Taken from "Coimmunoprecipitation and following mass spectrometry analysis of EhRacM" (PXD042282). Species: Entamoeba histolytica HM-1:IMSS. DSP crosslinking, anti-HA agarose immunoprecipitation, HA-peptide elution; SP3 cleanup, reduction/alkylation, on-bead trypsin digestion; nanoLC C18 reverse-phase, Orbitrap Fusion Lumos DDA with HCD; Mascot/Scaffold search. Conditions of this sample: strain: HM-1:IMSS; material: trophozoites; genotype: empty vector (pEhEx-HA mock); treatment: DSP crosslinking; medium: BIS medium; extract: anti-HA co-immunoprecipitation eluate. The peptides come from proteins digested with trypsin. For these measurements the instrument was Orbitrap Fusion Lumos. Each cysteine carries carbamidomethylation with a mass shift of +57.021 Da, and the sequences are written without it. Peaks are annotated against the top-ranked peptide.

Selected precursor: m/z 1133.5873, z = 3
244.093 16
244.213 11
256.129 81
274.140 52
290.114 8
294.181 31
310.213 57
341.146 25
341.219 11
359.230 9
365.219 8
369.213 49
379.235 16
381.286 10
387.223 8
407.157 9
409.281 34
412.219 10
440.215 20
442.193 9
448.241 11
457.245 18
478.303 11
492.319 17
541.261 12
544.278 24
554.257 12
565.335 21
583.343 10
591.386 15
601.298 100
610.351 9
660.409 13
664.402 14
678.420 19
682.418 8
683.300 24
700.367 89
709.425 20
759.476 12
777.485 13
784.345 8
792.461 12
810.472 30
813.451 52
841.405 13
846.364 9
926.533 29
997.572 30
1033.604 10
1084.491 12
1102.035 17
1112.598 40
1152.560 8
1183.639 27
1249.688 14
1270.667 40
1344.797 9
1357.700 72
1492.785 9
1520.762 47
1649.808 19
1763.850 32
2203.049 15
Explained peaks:
294.181	y2 +FK
457.245	y3 +Y
544.278	y4 +S
601.298	y5 +G
700.367	y6 +V
813.451	y7 +I
926.533	y8 +L
997.572	y9 +A
1112.598	y10 +D
1183.639	y11 +A
1270.667	y12 +S
1357.700	y13 +S
1520.762	y14 +Y
1649.808	y15 +E
1763.850	y16 +N
2203.049	y20
1102.035	y20^2+
1152.560	y21^2+ +T
274.140	b3 +SVS
387.223	b4 +I
583.343	b6 +PV
440.215	y3-NH3
256.129	b3-H2O
369.213	b4-H2O
565.335	b6-H2O
678.420	b7-H2O
777.485	b8-H2O
359.230	a4
244.093	internal-EN
310.213	internal-IPV
341.146	internal-PEN
407.157	internal-NEY
409.281	internal-PVLV
442.193	internal-TPEN
554.257	internal-PENVN
683.300	internal-PENVNE
ID: SVSIPVLVGSGVTPENVNEYSSADALIVGSYFK
Match confidence: secure
Competing matches: -
Modifications: none; Molecular formula: C153H240N36O51; Theoretical neutral mass: 3397.7293 Da; Matched intensity: 77%; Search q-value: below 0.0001; From protein: Uncharacterized protein (EHI_151380, C4LSI0); Residues: 211-243; Species: Entamoeba histolytica; Residues whose order the peaks leave open: S1-S3, P5-V6, L7-V12, P14-V17, F32-K33